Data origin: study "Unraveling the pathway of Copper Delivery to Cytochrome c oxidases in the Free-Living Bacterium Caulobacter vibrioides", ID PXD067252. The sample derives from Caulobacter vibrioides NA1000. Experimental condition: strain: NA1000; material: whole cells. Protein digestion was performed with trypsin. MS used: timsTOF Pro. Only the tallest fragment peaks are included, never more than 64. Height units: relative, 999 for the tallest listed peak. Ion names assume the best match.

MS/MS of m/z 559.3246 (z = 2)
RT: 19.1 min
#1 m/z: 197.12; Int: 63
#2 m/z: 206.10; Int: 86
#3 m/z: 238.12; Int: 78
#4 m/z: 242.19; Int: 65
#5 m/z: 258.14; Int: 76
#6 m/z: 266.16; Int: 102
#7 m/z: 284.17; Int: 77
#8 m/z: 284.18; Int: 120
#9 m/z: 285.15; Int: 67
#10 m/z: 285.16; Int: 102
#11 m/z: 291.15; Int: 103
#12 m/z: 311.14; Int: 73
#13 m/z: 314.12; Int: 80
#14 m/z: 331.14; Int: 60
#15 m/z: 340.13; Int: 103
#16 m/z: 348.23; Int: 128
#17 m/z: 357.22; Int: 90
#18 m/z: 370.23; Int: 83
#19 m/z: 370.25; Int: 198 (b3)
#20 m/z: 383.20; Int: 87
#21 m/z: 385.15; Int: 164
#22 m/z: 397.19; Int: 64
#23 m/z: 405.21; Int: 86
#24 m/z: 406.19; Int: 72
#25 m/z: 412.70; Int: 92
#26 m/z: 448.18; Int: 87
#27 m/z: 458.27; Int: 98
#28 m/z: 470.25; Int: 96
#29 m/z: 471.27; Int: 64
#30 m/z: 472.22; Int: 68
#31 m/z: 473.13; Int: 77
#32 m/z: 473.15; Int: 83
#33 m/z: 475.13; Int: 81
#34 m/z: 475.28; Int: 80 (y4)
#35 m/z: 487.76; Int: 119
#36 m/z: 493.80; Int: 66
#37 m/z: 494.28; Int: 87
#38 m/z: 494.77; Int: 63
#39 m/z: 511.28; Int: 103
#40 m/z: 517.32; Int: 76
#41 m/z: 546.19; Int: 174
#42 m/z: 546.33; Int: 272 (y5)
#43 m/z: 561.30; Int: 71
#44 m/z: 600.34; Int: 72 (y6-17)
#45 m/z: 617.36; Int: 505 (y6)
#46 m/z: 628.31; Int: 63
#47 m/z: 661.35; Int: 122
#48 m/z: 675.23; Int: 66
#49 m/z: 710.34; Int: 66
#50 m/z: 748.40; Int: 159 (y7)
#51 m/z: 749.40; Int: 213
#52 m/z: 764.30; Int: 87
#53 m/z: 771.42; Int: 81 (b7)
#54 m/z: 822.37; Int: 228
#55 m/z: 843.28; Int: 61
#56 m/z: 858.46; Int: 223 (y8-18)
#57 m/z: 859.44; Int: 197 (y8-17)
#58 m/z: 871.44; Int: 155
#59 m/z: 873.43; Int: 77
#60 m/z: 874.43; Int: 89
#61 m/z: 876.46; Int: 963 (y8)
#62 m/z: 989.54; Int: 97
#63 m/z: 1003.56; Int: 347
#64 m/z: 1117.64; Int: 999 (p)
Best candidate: LKQMAAQLSK (confidence 99%)
Mods: none
Elemental formula: C48H88N14O14S
Calculated mass: 1116.6325 Da
Precursor mass error: +1.9 ppm
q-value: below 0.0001
Residues the ladder does not order: L1-K2, L8-K10